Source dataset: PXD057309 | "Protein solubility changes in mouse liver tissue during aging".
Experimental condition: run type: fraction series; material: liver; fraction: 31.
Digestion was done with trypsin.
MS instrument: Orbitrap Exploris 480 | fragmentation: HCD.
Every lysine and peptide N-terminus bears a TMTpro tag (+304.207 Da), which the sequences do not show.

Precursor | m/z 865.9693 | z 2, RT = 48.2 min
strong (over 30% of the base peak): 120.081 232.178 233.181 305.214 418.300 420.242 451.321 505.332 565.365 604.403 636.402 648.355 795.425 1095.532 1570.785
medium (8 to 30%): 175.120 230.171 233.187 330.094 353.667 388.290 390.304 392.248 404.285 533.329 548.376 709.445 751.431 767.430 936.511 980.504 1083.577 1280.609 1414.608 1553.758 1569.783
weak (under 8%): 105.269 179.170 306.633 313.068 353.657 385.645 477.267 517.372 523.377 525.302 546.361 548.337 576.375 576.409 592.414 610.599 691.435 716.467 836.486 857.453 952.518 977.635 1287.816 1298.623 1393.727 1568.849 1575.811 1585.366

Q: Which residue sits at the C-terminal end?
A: Lysine, K.

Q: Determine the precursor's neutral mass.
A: Take the m/z, subtract 1.00728, multiply what remains by 2, and you get 1729.924 Da.

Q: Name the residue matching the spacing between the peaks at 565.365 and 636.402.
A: The interval measures 71.037 and matches alanine (A), residue mass 71.037.

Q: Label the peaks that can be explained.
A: y(1) +K at 451.321 | y(2) +N at 565.365 | y(3) +A at 636.402 | y(4) +D at 751.431 | y(6) +AN at 936.511 | y(7) +F at 1083.577 | b(1) +D at 420.242 | b(2) +L at 533.329 | b(3) +D at 648.355 | b(4) +F at 795.425 | b(6) +AN at 980.504 | b(7) +D at 1095.532 | b(9) +AN at 1280.609 | y(2)-NH3 at 548.337 | a(1) at 392.248 | a(2) at 505.332 | a(4) at 767.430 | precursor-NH3^2+ at 857.453 | immonium F at 120.081 | whole tag at 305.214

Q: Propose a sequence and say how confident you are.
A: DLDFANDANK (prob. 99%)

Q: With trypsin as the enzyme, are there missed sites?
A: None were missed.

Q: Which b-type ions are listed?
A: b1, b2, b3, b4, b6, b7 and b9.

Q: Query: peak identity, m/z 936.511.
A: The peak at m/z 936.511 belongs to y(6), i.e. the last 6 residues (ANDANK), charge 1+.

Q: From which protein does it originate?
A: Inositol 1,4,5-trisphosphate-gated calcium channel ITPR2 (Itpr2, Q9Z329), residues 441 to 450.